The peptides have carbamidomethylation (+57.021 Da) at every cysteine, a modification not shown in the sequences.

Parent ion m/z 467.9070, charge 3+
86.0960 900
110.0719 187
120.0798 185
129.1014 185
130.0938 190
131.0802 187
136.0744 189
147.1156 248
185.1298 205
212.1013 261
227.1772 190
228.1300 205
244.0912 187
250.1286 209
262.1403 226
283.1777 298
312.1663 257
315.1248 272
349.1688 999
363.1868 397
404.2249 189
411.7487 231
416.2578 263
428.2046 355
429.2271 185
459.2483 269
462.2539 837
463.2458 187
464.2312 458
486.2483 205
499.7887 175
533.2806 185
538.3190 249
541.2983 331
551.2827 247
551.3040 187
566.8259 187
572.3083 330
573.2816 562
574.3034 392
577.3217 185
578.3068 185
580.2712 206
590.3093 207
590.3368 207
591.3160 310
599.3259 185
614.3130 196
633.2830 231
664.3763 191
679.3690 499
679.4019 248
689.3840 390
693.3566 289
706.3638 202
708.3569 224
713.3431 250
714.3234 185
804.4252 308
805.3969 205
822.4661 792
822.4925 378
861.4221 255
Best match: IAENLGDVQISDK [near certain]
Mods: none; Monoisotopic mass: 1400.7147 Da; Precursor error: -11.1 ppm; Explained intensity: 34%; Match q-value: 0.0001; Source protein: Mitochondrial disaggregase (CLPB, Q9H078); Residues: 521-533; Neutral mass: 1400.699 Da; Order not fixed by the main ion series: I1-A2, E3-L5
Ions assigned: 349.1688 (y3), 86.0960 (L/I immonium), 462.2539 (y4), 573.2816 (y5-17), 689.3840 (y6), 541.2983 (b5), 572.3083 (y5-18), 804.4252 (y7), 861.4221 (y8), 713.3431 (b7), 147.1156 (y1), 262.1403 (y2), 590.3093 (y5), 185.1298 (b2), 129.1014 (y1-18)

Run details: The sample under study is from Homo sapiens. Shotgun proteome profiling of a human induced pluripotent stem cell line using a long monolithic silica C18 column without prefractionation. Replicate injections were measured to build a protein database; no experimental comparison is designed. Sample details: material: induced pluripotent stem cells; strain: 32R1-P32. Proteolysis: trypsin. The mass spectrometer used for acquisition was TripleTOF 5600.